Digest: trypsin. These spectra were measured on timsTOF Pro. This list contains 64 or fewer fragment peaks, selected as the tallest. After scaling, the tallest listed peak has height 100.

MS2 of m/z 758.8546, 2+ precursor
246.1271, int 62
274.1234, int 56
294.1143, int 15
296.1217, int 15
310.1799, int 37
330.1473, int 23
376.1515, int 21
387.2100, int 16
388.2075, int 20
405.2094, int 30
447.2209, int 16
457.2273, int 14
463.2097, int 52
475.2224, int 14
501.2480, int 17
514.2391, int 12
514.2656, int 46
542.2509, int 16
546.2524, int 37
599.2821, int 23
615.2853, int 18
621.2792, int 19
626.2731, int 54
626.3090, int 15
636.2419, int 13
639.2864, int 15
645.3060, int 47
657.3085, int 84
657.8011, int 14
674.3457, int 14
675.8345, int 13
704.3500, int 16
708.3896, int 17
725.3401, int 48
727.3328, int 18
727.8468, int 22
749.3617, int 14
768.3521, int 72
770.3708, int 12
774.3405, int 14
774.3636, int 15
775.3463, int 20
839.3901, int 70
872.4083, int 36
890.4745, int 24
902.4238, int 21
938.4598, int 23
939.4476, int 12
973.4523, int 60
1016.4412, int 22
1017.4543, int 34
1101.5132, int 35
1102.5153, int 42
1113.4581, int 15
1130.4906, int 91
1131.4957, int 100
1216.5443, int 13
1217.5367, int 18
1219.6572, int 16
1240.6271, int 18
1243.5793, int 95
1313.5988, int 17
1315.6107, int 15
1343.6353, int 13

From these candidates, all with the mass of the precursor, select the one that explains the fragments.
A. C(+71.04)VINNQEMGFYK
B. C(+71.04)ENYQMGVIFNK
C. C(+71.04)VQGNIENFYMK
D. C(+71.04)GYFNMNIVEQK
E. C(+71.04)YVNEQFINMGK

Candidate A: C(+71.04)VINNQEMGFYK.

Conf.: 99%
Marked peaks: y2 = 310.1799; y4 = 514.2656; y5 = 645.3060; y6 = 774.3405; y7 = 902.4238; y8 = 1016.4412; y9 = 1130.4906; y10 = 1243.5793; b2 = 274.1234; b3 = 387.2100; b4 = 501.2480; b5 = 615.2853; b7 = 872.4083; y9-NH3 = 1113.4581; b6-H2O = 725.3401; a2 = 246.1271; y9 isotope = 1131.4957